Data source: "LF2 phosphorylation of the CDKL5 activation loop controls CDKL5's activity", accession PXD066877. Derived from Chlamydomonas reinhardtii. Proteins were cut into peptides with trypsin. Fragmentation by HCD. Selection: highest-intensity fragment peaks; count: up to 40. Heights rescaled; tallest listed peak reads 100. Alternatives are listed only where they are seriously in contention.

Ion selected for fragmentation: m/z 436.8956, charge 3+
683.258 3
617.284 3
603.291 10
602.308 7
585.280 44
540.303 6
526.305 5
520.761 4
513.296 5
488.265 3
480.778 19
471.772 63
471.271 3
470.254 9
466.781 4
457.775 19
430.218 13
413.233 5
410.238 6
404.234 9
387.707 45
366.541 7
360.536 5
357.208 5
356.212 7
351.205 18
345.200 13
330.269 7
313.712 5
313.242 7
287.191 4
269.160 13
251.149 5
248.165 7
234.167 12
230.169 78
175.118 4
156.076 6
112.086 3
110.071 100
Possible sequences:
  (+229.16)-GS(+79.97)GGDK(+229.16)HL, secure
Mods: a TMT 6/10/11-plex tag on the N-terminus, phosphorylation on S2 and a TMT 6/10/11-plex tag on K6 | Formula: C47[13C]8H92N13[15N]2O19P | Monoisotopic mass: 1307.6641 Da | Mass error: +0.7 ppm | Matched intensity: 60% | From protein: Protein kinase domain-containing protein (CHLRE_01g002550v5, A0A2K3E4T2) | Protein positions: 386-393 | Organism: Chlamydomonas reinhardtii | Precursor neutral mass: 1307.665 Da | Order not shown by the fragments: S2-D5, H7-L8
Assigned peaks: 110.071 immonium H, 230.169 tag ion, 251.149 y2-H2O, 269.160 y2, 287.191 b1, 313.712 y3 2+, 356.212 b2-H3PO4, 404.234 prec-H3PO4 3+, 413.233 b3-H3PO4, 470.254 b4-H3PO4, 471.772 b6-H3PO4 2+, 520.761 b6 2+, 540.303 b7-H3PO4 2+, 585.280 b5-H3PO4, 683.258 b5